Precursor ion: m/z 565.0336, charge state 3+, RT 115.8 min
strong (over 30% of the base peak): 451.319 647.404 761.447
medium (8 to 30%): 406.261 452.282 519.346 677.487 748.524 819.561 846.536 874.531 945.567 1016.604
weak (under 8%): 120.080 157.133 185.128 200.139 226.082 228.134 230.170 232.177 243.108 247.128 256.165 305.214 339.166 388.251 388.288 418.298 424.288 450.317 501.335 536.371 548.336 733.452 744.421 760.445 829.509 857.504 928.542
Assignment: [+304.2071]-TLQNIAALLK[+304.2071], almost certain
Elemental formula: C65[13C]14H139N15[15N]4O20
Explained intensity: 87%
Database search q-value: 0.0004
Source protein: Conserved oligomeric Golgi complex subunit 7 (Cog7, Q3UM29)
Protein positions: 732-741
Measured neutral mass: 1692.079 Da
Assignments: 451.319 y1 +K[+304.2071], 677.487 y3 +LL, 748.524 y4 +A, 819.561 y5 +A, 406.261 b1 +[+304.2071]-T, 519.346 b2 +L, 647.404 b3 +Q, 761.447 b4 +N, 874.531 b5 +I, 945.567 b6 +A, 1016.604 b7 +A, 501.335 b2-H2O, 744.421 b4-NH3, 857.504 b5-NH3, 928.542 b6-NH3, 733.452 a4, 846.536 a5, 157.133 internal IA-CO, 185.128 internal IA, 200.139 internal NI-CO, 228.134 internal NI, 243.108 internal QN, 256.165 internal IAA, 305.214 cleaved tag

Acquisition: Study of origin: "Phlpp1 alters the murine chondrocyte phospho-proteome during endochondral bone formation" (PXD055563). Sample: Mus musculus. Experimental condition: material: chondrocytes; extract: total protein (unenriched); fraction: 01. Enzyme: trypsin. The mass spectrometer used for acquisition was Orbitrap Fusion Lumos.